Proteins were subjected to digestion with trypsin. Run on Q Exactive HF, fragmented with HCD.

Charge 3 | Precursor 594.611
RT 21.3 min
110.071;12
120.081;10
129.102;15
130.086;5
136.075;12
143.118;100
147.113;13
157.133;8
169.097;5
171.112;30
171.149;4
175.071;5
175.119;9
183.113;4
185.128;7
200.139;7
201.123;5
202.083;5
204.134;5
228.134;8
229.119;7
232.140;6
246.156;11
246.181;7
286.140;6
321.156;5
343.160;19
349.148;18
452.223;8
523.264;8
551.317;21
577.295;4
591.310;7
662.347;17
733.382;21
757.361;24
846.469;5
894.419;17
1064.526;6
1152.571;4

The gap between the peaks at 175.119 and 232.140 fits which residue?
gap=57.021; residue=glycine (G); residue mass=57.021

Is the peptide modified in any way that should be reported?
Nope.

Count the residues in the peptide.
A total of 18 residues.

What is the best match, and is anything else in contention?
{"AVDSSGNSGLHYAAGYGR": "99%"}

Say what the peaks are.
{"a2": 143.118, "b2": 171.112, "y7": 757.361, "internal AGYG": 349.148, "y8": 894.419, "Y immonium": 136.075, "H immonium": 110.071, "y1": 175.119, "y4": 452.223, "y5": 523.264, "y2": 232.140, "y10": 1064.526, "b3": 286.140, "internal NS": 202.083, "internal SS": 175.071}

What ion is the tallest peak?
Peak at m/z 143.118, assigned a2: the first 2 residues (AV), charge 1+, minus CO.